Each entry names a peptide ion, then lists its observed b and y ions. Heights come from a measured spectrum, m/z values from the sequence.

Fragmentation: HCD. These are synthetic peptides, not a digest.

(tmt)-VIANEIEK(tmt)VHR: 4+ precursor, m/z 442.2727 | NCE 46
```text
> 156.593: 2 (y2²⁺)
> 175.119: 39 (y1)
> 312.178: 9 (y2)
> 329.239: 100 (b1)
> 384.756: 8 (y4²⁺)
> 411.246: 6 (y3)
> 442.323: 67 (b2)
> 449.277: 17 (y5²⁺)
> 505.819: 7 (y6²⁺)
> 513.360: 29 (b3)
> 570.340: 1 (y7²⁺)
> 627.403: 17 (b4)
> 756.445: 5 (b5)
```

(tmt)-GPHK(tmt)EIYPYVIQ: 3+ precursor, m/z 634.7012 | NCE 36
```text
> 147.076: 50 (y1)
> 260.160: 21 (y2)
> 287.192: 3 (b1)
> 439.784: 5 (b4²⁺)
> 504.306: 33 (b5²⁺)
> 521.303: 2 (b3)
> 560.848: 48 (b6²⁺)
> 642.379: 100 (b7²⁺)
> 690.906: 19 (b8²⁺)
> 691.400: 12 (y9²⁺)
> 759.930: 3 (y10²⁺)
> 772.437: 61 (b9²⁺)
> 821.971: 15 (b10²⁺)
> 1007.604: 2 (b5)
> 1120.688: 3 (b6)
> 1283.751: 3 (b7)
```

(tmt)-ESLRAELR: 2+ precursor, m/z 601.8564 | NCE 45
```text
> 175.119: 100 (y1)
> 288.203: 63 (y2)
> 358.219: 10 (b4²⁺)
> 359.213: 25 (b1)
> 379.238: 4 (y6²⁺)
> 417.246: 7 (y3)
> 422.754: 7 (y7²⁺)
> 446.245: 27 (b2)
> 458.258: 12 (b6²⁺)
> 488.283: 13 (y4)
> 559.329: 18 (b3)
> 715.430: 8 (b4)
> 786.467: 3 (b5)
> 844.500: 4 (y7)
> 915.510: 9 (b6)
```

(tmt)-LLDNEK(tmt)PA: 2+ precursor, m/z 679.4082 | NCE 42
```text
> 187.108: 18 (y2)
> 343.254: 100 (b1)
> 456.338: 31 (b2)
> 544.366: 27 (y3)
> 571.365: 89 (b3)
> 586.358: 33 (b6²⁺)
> 673.408: 9 (y4)
> 685.408: 31 (b4)
> 787.451: 35 (y5)
> 814.451: 50 (b5)
> 902.478: 12 (y6)
> 1015.562: 27 (y7)
```

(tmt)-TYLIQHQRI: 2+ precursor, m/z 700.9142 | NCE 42
```text
> 132.102: 6 (y1)
> 288.203: 9 (y2)
> 331.218: 60 (b1)
> 416.262: 15 (y3)
> 493.287: 15 (b6²⁺)
> 494.281: 54 (b2)
> 553.320: 12 (y4)
> 557.316: 11 (b7²⁺)
> 607.365: 100 (b3)
> 681.379: 16 (y5)
> 720.449: 68 (b4)
> 794.463: 22 (y6)
> 848.508: 58 (b5)
> 1070.611: 15 (y8)
```

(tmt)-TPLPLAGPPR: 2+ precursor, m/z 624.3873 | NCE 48
```text
> 175.119: 29 (y1)
> 272.172: 11 (y2)
> 331.218: 97 (b1)
> 369.224: 33 (y3)
> 426.246: 33 (y4)
> 428.271: 5 (b2)
> 497.283: 25 (y5)
> 541.355: 100 (b3)
> 610.367: 11 (y6)
> 638.407: 4 (b4)
> 707.420: 45 (y7)
> 751.492: 17 (b5)
> 820.504: 8 (y8)
> 822.529: 9 (b6)
> 879.550: 9 (b7)
> 917.557: 49 (y9)
```

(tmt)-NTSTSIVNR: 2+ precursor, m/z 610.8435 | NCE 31
```text
> 175.119: 75 (y1)
> 289.162: 9 (y2)
> 344.213: 30 (b1)
> 388.230: 11 (y3)
> 445.261: 21 (b2)
> 501.314: 5 (y4)
> 532.293: 15 (b3)
> 588.346: 21 (y5)
> 633.341: 17 (b4)
> 689.394: 14 (y6)
> 720.373: 72 (b5)
> 776.426: 41 (y7)
> 833.457: 100 (b6)
> 877.474: 52 (y8)
> 932.525: 65 (b7)
> 1046.568: 64 (b8)
```

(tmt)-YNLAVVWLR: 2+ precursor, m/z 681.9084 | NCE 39
```text
> 175.119: 100 (y1)
> 288.203: 10 (y2)
> 393.234: 32 (b1)
> 474.282: 14 (y3)
> 507.276: 31 (b2)
> 573.351: 13 (y4)
> 620.361: 32 (b3)
> 672.419: 13 (y5)
> 691.398: 84 (b4)
> 743.456: 24 (y6)
> 790.466: 99 (b5)
> 856.540: 13 (y7)
> 889.534: 83 (b6)
> 970.583: 38 (y8)
> 1075.614: 10 (b7)
> 1188.698: 8 (b8)
```

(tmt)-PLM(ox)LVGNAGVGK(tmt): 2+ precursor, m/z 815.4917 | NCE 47
```text
> 327.223: 10 (b1)
> 376.276: 39 (y1)
> 433.297: 73 (y2)
> 440.307: 100 (b2)
> 532.366: 14 (y3)
> 587.342: 19 (b3)
> 589.387: 29 (y4)
> 660.424: 18 (y5)
> 700.427: 4 (b4)
> 774.467: 8 (y6)
> 831.489: 19 (y7)
> 930.557: 6 (y8)
> 1043.641: 2 (y9)
```

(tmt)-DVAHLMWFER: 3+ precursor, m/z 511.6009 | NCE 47
```text
> 175.119: 31 (y1)
> 226.119: 3 (y3²⁺)
> 304.162: 5 (y2)
> 326.684: 17 (b4²⁺)
> 345.197: 60 (b1)
> 383.226: 1 (b5²⁺)
> 444.266: 69 (b2)
> 451.230: 8 (y3)
> 515.303: 100 (b3)
> 637.309: 10 (y4)
> 652.362: 8 (b4)
> 768.350: 11 (y5)
> 881.434: 4 (y6)
```

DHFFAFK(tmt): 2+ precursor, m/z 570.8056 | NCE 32
```text
> 253.093: 100 (b2)
> 376.276: 20 (y1)
> 400.162: 50 (b3)
> 513.292: 4 (y6²⁺)
> 523.344: 32 (y2)
> 547.230: 7 (b4)
> 594.381: 39 (y3)
> 618.267: 6 (b5)
> 741.450: 53 (y4)
> 888.518: 41 (y5)
```

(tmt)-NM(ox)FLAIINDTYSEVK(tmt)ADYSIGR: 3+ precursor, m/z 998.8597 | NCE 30
```text
> 595.320: 100 (y5)
> 619.359: 17 (y9²⁺)
> 822.438: 33 (b5)
> 859.452: 100 (y13²⁺)
> 935.522: 33 (b6)
> 973.987: 33 (y15²⁺)
> 1122.589: 17 (y18²⁺)
> 1200.630: 50 (b17²⁺)
> 1277.676: 17 (b9)
```

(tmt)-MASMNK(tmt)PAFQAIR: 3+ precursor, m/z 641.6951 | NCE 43
```text
> 175.119: 100 (y1)
> 288.203: 8 (y2)
> 359.240: 12 (y3)
> 361.211: 57 (b1)
> 432.248: 34 (b2)
> 487.299: 10 (y4)
> 519.280: 38 (b3)
> 561.314: 63 (b6²⁺)
> 580.361: 6 (y8²⁺)
> 609.841: 4 (b7²⁺)
> 634.367: 10 (y5)
> 637.383: 5 (y9²⁺)
> 645.359: 31 (b8²⁺)
> 650.320: 16 (b4)
> 702.903: 3 (y10²⁺)
> 705.404: 19 (y6)
> 718.893: 15 (b9²⁺)
> 746.419: 6 (y11²⁺)
> 764.363: 21 (b5)
> 781.937: 7 (y12²⁺)
> 782.923: 17 (b10²⁺)
> 802.457: 62 (y7)
> 818.441: 3 (b11²⁺)
> 1159.715: 2 (y8)
> 1273.758: 3 (y9)
```